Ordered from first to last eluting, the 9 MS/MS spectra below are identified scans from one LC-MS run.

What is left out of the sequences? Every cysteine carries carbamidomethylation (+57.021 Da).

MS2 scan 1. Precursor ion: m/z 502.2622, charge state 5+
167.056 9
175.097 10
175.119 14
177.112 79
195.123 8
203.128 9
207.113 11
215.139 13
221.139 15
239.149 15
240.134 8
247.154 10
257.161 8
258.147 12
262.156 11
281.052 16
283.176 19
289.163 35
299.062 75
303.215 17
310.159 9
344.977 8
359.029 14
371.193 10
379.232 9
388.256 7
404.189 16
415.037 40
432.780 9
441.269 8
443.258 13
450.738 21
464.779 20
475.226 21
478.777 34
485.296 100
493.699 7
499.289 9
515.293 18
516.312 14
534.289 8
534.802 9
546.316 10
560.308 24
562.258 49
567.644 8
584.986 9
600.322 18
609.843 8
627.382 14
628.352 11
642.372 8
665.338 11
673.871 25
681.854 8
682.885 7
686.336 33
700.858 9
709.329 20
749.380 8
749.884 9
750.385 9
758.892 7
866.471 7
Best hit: TTRRFEGHTKDVLSVAFSADNR
Certainty: 90%
Bond coverage: 7 of 21; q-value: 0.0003
Marked peaks:
y5: 562.258
y2: 289.163
y4: 475.226
y6: 709.329
b16+++: 600.322
y3: 404.189
y1: 175.119
b11++: 665.338

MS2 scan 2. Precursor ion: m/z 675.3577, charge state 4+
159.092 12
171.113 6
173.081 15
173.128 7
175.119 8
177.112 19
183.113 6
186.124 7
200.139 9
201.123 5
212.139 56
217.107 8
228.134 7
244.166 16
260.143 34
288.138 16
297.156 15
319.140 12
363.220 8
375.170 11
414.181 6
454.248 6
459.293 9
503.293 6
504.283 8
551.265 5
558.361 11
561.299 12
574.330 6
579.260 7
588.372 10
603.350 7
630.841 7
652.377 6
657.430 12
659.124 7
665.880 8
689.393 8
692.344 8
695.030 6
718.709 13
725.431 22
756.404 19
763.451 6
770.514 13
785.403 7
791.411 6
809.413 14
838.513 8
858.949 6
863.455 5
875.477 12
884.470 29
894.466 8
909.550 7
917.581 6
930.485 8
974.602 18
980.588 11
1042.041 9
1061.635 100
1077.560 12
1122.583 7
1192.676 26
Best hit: FGNILASCSYDRKVIVWKSTTPR
Certainty: 90%
Bond coverage: 8 of 22; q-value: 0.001
Marked peaks:
y19+++: 756.404
y18+++: 718.709
y7: 875.477
W immonium: 159.092
b3: 319.140
y5: 561.299
y18++: 1077.560
y17++: 1042.041
y6: 689.393
y1: 175.119
y17+++: 695.030

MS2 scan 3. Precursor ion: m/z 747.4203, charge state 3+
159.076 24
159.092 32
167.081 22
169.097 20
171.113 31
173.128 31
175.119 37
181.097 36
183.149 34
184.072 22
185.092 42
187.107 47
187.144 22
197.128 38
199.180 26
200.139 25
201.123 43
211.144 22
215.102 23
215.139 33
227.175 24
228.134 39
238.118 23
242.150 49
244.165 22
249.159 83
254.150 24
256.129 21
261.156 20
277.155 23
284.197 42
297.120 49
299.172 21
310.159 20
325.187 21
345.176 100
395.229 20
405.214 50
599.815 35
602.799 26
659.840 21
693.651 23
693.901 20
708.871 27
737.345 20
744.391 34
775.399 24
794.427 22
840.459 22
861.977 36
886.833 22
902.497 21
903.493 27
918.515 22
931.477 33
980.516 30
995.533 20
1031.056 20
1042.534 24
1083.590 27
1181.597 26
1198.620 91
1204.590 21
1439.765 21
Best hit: YIQLGLILQPEHAYQVLNK
Certainty: 90%
Bond coverage: 6 of 18; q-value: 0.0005
Marked peaks:
y10: 1198.620
a2: 249.159
b3: 405.214
internal LGL: 284.197
y15++: 861.977
y10++: 599.815
y10-NH3: 1181.597
b2: 277.155
y16++: 918.515
y12: 1439.765
internal QLG: 299.172
y2: 261.156

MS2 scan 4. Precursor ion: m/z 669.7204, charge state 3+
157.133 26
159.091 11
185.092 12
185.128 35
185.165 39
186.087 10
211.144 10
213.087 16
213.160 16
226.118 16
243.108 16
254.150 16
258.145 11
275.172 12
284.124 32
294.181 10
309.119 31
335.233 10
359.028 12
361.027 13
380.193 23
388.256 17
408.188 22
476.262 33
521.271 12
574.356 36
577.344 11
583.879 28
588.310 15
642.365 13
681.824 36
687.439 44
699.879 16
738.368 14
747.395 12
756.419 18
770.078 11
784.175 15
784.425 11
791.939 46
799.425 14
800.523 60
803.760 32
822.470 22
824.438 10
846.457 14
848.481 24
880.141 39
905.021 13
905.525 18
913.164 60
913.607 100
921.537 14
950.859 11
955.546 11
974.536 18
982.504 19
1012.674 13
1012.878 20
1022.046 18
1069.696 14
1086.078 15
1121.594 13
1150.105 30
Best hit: PTLIALDASLSMLRPVPGR
Certainty: 90%
Bond coverage: 7 of 18; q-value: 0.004
Marked peaks:
y15++: 791.939
y16++: 848.481
y14++: 756.419
y17++ 13C: 905.525
y13++: 699.879
y12++: 642.365
y17++: 905.021
y18++: 955.546
b3-H2O: 294.181
Apparently also in the isolation window: NGPGVLLLSVLQK (2+), giving y2 275.172, y3 388.256, y5 574.356, y6 687.439, y7 800.523, y8 913.607, y9 1012.674, y10 1069.696

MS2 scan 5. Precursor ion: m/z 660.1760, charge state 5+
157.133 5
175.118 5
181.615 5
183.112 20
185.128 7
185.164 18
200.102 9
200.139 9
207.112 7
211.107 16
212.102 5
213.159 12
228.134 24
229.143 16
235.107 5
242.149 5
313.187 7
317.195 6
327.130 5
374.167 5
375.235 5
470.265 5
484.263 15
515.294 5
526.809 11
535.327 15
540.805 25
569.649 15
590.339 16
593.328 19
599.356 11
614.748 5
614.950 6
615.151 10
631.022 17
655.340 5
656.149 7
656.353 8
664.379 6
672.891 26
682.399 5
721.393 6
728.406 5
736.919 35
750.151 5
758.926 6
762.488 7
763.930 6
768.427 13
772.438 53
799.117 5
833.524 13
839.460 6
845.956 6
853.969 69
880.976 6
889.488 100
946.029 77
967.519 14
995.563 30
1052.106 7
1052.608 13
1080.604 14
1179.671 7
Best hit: LNPNDTKVLAQLVIAYAQFQPKRALELSR
Certainty: 90%
Bond coverage: 12 of 28; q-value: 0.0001
Marked peaks:
y15++: 889.488
y16++: 946.029
y14++: 853.969
y13++: 772.438
y12++: 736.919
y11++: 672.891
b2: 228.134
y15+++: 593.328
internal VL-CO: 185.164
y16+++: 631.022
b2-NH3: 211.107
y14+++: 569.649
y9++: 535.327
y18++ 13C: 1052.608
internal VL: 213.159
y9-NH3++: 526.809
y10++: 599.356
y27^5 13C2: 615.151
internal AQ: 200.102
a2: 200.139
internal LA: 185.128
internal AY-CO: 207.112
y18++: 1052.106
internal LAQ: 313.187
y13-NH3++: 763.930
y11-NH3++: 664.379
y27^5 13C: 614.950
y15-NH3++: 880.976
internal PND: 327.130
internal LA-CO: 157.133
internal NP: 212.102
internal PNDTKV: 655.340
y3: 375.235
y12-NH3++: 728.406
internal AY: 235.107
y13+++: 515.294
y1: 175.118
internal QL: 242.149
y27^5: 614.748

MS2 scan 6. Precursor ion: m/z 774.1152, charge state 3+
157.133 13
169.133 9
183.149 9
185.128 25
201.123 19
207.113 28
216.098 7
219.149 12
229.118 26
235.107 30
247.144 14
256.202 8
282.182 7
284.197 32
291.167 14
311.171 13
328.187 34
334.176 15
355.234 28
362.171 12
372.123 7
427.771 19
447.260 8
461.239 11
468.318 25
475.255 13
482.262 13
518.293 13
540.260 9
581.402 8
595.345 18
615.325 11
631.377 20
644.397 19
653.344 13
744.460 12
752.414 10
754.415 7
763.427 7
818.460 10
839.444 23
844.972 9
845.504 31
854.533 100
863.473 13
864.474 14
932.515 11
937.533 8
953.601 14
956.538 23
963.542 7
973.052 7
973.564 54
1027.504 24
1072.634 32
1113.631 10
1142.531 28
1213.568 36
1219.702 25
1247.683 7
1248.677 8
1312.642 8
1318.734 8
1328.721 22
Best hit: ALVAIITNPVNTCVPIAAEILK
Certainty: 90%
Bond coverage: 10 of 21; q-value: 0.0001
Marked peaks:
y8: 854.533
b3: 284.197
b4: 355.234
b5: 468.318
b2: 185.128
y12: 1328.721
y6: 644.397
y8++: 427.771
internal PIAAEI: 595.345
y9: 953.601
internal NPV: 311.171
a2: 157.133
internal PIAAE: 482.262
y10: 1113.631
a3: 256.202
b6: 581.402
y14-NH3++: 754.415
internal PIA: 282.182

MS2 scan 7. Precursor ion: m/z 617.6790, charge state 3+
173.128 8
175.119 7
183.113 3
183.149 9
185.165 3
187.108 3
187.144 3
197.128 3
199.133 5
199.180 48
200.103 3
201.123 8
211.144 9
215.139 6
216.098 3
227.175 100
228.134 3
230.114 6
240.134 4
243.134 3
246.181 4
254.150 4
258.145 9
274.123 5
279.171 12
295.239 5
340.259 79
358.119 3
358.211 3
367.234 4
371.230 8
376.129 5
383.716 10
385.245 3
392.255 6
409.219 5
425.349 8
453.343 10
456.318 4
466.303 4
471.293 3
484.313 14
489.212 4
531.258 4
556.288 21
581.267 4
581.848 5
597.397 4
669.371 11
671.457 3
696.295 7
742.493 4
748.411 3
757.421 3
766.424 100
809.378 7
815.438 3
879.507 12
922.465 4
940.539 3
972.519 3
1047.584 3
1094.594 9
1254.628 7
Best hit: ILSAVICSQLPLFFSR
Certainty: 99%
Bond coverage: 11 of 15; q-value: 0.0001
Marked peaks:
b2: 227.175
y6: 766.424
a2: 199.180
y4: 556.288
b5: 484.313
y7: 879.507
y5: 669.371
y6++: 383.716
internal LP: 211.144
internal LP-CO: 183.149
internal SAV: 258.145
y9: 1094.594
internal LS-CO: 173.128
internal LS: 201.123
internal LSAV: 371.230
y1: 175.119
y10: 1254.628
internal CSQ: 376.129
internal IC: 274.123
y3: 409.219
internal ICSQ: 489.212
a5: 456.318
b6: 597.397
internal SAV-H2O: 240.134
b5-H2O: 466.303
b4-H2O: 367.234
internal SQ: 216.098
y6-H2O: 748.411
internal PLF: 358.211
b4: 385.245
internal CSQ-H2O: 358.119
internal LS-H2O: 183.113
internal LPLF: 471.293
b9: 972.519
b7: 757.421

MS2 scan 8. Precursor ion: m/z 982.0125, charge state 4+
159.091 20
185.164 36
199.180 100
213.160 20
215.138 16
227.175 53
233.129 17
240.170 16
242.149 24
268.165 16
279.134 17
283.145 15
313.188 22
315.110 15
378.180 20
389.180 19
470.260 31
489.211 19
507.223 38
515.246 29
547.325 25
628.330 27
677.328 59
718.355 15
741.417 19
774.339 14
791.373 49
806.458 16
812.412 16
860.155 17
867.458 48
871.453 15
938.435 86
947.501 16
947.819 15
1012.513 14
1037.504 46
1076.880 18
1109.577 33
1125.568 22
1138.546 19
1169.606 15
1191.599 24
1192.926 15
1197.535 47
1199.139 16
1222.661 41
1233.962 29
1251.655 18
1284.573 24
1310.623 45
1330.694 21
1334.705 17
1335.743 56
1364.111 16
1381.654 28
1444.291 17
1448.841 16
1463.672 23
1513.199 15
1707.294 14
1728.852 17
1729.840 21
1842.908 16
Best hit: IIQDIDQSQDRNTLTLTLKSFLALCVFNGIECAK
Certainty: 90%
Bond coverage: 12 of 33; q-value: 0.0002
Marked peaks:
a2: 199.180
y8: 938.435
y6: 677.328
b2: 227.175
y7: 791.373
y10: 1197.535
y9: 1037.504
y11: 1310.623
y4: 507.223
b4: 470.260
y12: 1381.654
internal IQ: 242.149
y3: 378.180
y4-H2O: 489.211
b10-H2O: 1138.546
y15: 1728.852
internal TL: 215.138
b14-NH3++: 812.412
y7-NH3: 774.339

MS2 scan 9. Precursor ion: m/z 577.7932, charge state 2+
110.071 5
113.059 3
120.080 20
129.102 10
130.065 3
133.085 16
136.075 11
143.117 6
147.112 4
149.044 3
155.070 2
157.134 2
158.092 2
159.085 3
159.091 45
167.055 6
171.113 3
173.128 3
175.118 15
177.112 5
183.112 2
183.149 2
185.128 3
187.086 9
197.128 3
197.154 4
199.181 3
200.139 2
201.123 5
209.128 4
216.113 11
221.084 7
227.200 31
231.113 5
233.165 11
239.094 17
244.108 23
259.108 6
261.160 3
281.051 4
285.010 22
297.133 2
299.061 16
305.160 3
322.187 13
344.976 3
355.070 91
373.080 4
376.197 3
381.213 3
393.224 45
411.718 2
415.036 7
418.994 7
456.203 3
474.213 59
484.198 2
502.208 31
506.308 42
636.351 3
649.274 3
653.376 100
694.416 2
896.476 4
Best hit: (pyro)-QFGWFIAFR
Certainty: 99%
Bond coverage: 6 of 8; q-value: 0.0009
Marked peaks:
y5: 653.376
a4: 474.213
y3: 393.224
W immonium: 159.091
y4: 506.308
b4: 502.208
internal GW: 244.108
F immonium: 120.080
y1: 175.118
y2: 322.187
internal GW-CO: 216.113
internal FI-CO: 233.165
b2: 259.108
a2: 231.113
y7: 896.476
y3-NH3: 376.197
b5: 649.274
y2-NH3: 305.160
internal IA: 185.128
internal FI: 261.160
y5-NH3: 636.351
y6-NH3++: 411.718
b4-H2O: 484.198
internal IA-CO: 157.134
y1-NH3: 158.092

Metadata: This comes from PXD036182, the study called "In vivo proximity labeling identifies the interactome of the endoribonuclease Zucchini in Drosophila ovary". The sample under study is from Drosophila melanogaster. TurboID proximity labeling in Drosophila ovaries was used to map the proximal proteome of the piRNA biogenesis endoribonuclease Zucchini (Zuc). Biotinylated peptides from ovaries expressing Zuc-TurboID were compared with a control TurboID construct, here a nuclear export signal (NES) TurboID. Experimental condition: material: ovary; genotype: transgenic Zucchini-TurboID; treatment: bait: Zucchini-TurboID; extract: streptavidin-enriched biotinylated peptides. The protease used was trypsin. The measurements used Orbitrap Eclipse as the mass spectrometer and HCD for fragmentation.